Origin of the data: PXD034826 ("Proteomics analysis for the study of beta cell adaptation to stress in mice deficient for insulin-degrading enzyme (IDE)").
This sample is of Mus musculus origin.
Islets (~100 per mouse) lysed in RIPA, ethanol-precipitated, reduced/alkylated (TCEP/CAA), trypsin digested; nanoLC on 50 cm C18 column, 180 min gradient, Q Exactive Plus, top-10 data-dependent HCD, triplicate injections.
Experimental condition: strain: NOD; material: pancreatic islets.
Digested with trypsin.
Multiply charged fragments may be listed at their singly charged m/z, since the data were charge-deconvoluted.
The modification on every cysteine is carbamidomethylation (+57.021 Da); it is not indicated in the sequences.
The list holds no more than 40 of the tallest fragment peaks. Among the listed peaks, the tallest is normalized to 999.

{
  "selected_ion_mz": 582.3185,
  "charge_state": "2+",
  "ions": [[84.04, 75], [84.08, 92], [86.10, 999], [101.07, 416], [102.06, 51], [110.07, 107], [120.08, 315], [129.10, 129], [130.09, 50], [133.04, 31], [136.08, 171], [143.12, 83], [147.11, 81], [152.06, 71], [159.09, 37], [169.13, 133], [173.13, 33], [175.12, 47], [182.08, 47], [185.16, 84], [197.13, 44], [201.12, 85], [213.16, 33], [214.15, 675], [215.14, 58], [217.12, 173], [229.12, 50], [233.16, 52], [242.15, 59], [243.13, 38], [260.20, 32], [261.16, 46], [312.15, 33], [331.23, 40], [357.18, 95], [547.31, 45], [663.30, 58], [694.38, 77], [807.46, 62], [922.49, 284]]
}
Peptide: EGGLPRHVGNK - 90%
Mods: none | Molecular formula: C49H82N18O15 | Calculated mass: 1162.6207 Da | Precursor error: +1.5 ppm | Matched intensity: 36% | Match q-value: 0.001 | Protein match: Plasma membrane calcium-transporting ATPase 1 (Atp2b1, G5E829) | Observed mass: 1162.622 Da | Residues the ladder does not order: E1-L4, P5-G9
Assigned peaks:
- y1, 147.11
- y2, 261.16
- y7, 807.46
- b4, 357.18
- y1-H2O, 129.10
- y1-NH3, 130.09
- a1, 102.06
- int PRHVG, 547.31
- imm E-H2O, 84.04
- imm K-NH3, 84.08
- imm L/I, 86.10
- imm H, 110.07